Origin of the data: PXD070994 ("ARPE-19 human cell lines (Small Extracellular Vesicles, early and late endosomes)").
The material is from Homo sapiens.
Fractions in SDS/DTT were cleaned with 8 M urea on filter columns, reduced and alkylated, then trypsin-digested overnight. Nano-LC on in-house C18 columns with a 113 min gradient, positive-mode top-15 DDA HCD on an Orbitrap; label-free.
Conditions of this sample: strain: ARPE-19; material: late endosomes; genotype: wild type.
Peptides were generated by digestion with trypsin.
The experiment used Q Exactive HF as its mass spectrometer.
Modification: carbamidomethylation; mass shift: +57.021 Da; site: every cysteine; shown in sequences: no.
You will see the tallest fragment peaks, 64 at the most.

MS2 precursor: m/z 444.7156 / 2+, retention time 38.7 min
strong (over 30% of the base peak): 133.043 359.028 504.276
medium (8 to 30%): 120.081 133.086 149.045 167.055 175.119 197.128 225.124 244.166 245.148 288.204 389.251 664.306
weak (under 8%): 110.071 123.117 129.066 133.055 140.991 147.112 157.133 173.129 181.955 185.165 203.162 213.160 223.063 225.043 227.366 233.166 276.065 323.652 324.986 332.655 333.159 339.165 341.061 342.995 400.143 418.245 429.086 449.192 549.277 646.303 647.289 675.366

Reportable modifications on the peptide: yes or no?
Modified: yes (cyclisation to pyroglutamate on the N-terminus).

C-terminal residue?
Arginine [R].

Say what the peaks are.
y1 175.119 | y2 288.204 | y3 389.251 | y4 504.276 | y5 664.306 | y5++ 332.655 | b2 225.124 | y5-H2O 646.303 | y5-NH3 647.289 | y5-H2O++ 323.652 | a2 197.128 | C(cam) immonium 133.043

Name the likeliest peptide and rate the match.
[-17.0265]-QLCDTLR
Confidence: 99%

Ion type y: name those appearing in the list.
y1, y2, y3, y4 and y5.

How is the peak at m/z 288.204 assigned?
mz=288.204; ion=y2; description=the last 2 residues (LR), charge 1+